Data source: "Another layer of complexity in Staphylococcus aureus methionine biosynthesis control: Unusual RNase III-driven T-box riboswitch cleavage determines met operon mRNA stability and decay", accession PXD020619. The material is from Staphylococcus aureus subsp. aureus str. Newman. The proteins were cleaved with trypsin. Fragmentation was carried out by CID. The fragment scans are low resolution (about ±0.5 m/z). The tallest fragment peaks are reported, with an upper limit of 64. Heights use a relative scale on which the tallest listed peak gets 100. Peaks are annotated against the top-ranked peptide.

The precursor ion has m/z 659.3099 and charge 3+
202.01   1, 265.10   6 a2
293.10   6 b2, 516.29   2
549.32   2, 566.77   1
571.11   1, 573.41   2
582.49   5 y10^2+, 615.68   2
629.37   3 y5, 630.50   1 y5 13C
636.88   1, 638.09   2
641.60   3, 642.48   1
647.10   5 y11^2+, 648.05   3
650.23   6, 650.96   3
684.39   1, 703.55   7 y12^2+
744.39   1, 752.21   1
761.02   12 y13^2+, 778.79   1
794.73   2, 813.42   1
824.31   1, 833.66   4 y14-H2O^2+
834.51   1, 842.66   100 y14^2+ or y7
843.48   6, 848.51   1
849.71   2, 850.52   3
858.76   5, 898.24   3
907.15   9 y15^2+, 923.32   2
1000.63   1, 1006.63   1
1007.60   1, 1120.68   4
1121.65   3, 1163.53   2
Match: YEYDLEYGTNVLTMHK
Match confidence: 99%
Monoisotopic mass: 1974.9033 Da
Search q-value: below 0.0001
Source protein: Adenine phosphoribosyltransferase (apt, A6QHH7)
Protein positions: 90-105
Protein's organism: Staphylococcus aureus
Observed mass: 1974.908 Da